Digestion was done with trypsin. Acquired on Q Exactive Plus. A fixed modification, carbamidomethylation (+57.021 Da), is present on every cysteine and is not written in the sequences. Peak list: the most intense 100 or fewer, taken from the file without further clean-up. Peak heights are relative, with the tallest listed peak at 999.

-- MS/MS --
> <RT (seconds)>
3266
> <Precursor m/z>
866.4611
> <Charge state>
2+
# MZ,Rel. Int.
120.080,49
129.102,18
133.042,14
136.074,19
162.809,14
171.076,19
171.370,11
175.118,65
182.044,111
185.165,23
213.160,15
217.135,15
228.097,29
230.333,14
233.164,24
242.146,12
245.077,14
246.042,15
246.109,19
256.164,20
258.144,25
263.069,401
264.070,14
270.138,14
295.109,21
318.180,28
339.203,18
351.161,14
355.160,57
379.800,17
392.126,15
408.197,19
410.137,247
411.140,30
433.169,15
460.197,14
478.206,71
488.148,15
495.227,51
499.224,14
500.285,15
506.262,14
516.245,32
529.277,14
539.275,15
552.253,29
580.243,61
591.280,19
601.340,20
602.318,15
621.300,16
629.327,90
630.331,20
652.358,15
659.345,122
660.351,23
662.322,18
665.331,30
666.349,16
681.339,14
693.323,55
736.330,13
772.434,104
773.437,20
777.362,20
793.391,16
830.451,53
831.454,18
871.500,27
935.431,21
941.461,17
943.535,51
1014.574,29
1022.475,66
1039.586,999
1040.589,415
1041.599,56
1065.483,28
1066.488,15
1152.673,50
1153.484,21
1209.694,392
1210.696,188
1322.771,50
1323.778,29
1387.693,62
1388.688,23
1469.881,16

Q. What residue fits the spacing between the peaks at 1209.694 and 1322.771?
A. Difference 113.077, in line with leucine or isoleucine (L/I) (residue mass 113.084).

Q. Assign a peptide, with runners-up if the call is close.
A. DM[Oxidation]FIGLPAVIGGAGIER
Conf.: high

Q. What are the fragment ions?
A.
175.118  y1
602.318  y6
659.345  y7
772.434  y8
871.500  y9
1039.586  y11
1152.673  y12
1209.694  y13
1322.771  y14
263.069  b2
410.137  b3
580.243  b5
693.323  b6
392.126  b3-H2O
516.245  b5-CH4SO
629.327  b6-CH4SO
665.331  a6
185.165  VI-CO internal
213.160  VI internal
295.109  M[Oxidation]F internal
318.180  FIG internal
339.203  GLPA internal
408.197  M[Oxidation]FI internal
120.080  immonium F
264.070  b2 isotope
411.140  b3 isotope
630.331  b6-CH4SO isotope
660.351  y7 isotope
773.437  y8 isotope
1040.589  y11 isotope
1041.599  y11 2nd isotope
1210.696  y13 isotope
1323.778  y14 isotope

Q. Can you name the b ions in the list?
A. b2, b3, b5 and b6.

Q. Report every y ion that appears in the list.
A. y1, y6, y7, y8, y9, y11, y12, y13 and y14.

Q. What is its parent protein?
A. L-lactate dehydrogenase (TGGT1_232350, A0A125YWC8), residues 280 to 296.